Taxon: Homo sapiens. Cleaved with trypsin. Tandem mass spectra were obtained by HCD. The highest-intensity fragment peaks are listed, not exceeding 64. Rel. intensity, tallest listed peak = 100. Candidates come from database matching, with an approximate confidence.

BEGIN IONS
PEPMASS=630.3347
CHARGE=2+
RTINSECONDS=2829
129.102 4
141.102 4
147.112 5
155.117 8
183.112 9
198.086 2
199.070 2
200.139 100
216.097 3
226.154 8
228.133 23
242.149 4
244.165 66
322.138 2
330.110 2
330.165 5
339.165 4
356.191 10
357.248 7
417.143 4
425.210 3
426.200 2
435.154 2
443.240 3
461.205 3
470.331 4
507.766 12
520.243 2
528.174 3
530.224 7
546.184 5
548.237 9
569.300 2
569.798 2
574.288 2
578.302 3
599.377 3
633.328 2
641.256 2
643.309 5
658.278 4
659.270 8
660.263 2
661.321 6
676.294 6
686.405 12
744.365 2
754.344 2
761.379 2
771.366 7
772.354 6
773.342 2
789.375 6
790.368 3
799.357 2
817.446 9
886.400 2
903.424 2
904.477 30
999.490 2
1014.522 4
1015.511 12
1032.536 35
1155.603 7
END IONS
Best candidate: NIQSMSELIPK [0.99]
PTMs: none
Calculated monoisotopic mass: 1258.6591 Da
Precursor error: -3.4 ppm
Organism: Homo sapiens
Observed mass: 1258.655 Da
Residues the ladder does not order: N1-I2
Marked peaks:
- y(1)-H2O, 129.102
- y(1), 147.112
- internal QS-H2O, 198.086
- a(2), 200.139
- internal QS, 216.097
- y(2)-H2O, 226.154
- b(2), 228.133
- internal IQ, 242.149
- y(2), 244.165
- internal SEL, 330.165
- b(3)-NH3, 339.165
- b(3), 356.191
- y(3), 357.248
- b(4)-H2O, 425.210
- b(4)-NH3, 426.200
- internal SMSE, 435.154
- internal MSEL, 461.205
- y(4), 470.331
- y(9)-H2O++, 507.766
- y(5), 599.377
- y(6), 686.405
- y(7), 817.446
- b(8)-NH3, 886.400
- b(8), 903.424
- y(8), 904.477
- y(9)-H2O, 1014.522
- y(9)-NH3, 1015.511
- y(9), 1032.536